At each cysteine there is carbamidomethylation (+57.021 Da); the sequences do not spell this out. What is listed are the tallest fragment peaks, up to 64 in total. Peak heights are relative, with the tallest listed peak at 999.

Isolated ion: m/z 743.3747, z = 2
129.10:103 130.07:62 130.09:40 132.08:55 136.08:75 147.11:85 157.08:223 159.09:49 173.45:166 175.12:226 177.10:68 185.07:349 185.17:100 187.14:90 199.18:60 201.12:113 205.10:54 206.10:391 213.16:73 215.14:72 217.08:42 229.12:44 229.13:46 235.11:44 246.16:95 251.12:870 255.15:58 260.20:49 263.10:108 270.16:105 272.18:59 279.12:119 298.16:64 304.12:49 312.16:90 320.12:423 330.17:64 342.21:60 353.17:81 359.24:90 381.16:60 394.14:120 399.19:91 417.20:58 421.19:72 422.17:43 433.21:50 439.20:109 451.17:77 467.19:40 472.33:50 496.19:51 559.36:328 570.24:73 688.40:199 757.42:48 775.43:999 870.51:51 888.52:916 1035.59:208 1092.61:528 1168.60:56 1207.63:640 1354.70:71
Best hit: MFDGFLSESIIAR
Match confidence: 0.99
Molecular formula: C67H104N16O20S
Intensity explained: 70%
Backbone bonds with an ion: 12 of 12
From protein: tRNA (guanine-N(1)-)-methyltransferase (trmD, Q8R5Y4)
Location: 12-24
Order not fixed by the main ion series: none
Labelled peaks:
775.43 y7
888.52 y8
251.12 a2
1207.63 y11
1092.61 y10
320.12 internal-FDG
559.36 y5
175.12 y1
1035.59 y9
688.40 y6
394.14 b3
279.12 b2
201.12 internal-LS
263.10 internal-FD
246.16 y2
312.16 internal-LSE-H2O
359.24 y3
451.17 b4
1354.70 y12
177.10 internal-GF-CO
330.17 internal-LSE
342.21 y3-NH3
417.20 internal-LSES
205.10 internal-GF
870.51 y8-H2O
433.21 internal-DGFL
472.33 y4
304.12 internal-SES
757.42 y7-H2O
229.13 y2-NH3
235.11 internal-FD-CO
217.08 internal-SE
467.19 internal-FDGF

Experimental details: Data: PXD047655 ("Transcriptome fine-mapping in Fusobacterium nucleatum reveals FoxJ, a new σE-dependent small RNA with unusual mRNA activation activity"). Species of origin: Fusobacterium nucleatum subsp. nucleatum ATCC 23726. The study maps transcript 5' and 3' ends in Fusobacterium nucleatum and characterises FoxJ, a sigma E-dependent small RNA. Proteomics compared cells overexpressing FoxJ from a plasmid with empty-plasmid controls, by analysis of an excised SDS gel band and by label-free total proteome analysis. Sample conditions: strain: ATCC 23726; material: cells; genome: NZ_CP028109.1. Enzyme used for proteolysis: trypsin. The instrument was Orbitrap Fusion, and the fragmentation method was HCD.